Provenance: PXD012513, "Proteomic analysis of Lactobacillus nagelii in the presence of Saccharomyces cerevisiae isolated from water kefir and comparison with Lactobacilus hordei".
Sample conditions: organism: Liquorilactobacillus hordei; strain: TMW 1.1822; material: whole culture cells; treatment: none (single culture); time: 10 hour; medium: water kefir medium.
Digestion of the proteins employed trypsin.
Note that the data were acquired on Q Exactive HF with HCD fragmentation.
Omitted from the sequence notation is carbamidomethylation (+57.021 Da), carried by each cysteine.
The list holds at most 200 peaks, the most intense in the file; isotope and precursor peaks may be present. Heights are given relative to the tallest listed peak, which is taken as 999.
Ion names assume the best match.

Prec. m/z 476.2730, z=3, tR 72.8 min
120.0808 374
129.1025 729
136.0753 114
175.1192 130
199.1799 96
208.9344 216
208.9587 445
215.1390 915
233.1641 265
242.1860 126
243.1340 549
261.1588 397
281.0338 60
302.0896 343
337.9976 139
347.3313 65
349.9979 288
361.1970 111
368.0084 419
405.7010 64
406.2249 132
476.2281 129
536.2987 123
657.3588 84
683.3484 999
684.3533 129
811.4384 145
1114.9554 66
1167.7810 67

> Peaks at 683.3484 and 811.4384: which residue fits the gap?
The gap is 128.0900, which matches lysine (K), residue mass 128.0950.

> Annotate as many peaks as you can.
* 175.1192 = y1 +R
* 683.3484 = y6
* 811.4384 = y7 +K
* 406.2249 = y7++
* 536.2987 = y9++ +FI
* 657.3588 = y11++ +EL
* 243.1340 = b2 +LE
* 215.1390 = a2
* 233.1641 = int. LF-CO
* 242.1860 = int. IK
* 261.1588 = int. LF
* 120.0808 = immonium F
* 684.3533 = y6 isotope

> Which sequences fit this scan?
LELFIKPNAPER
Posterior probability: 99%
Other contenders: none found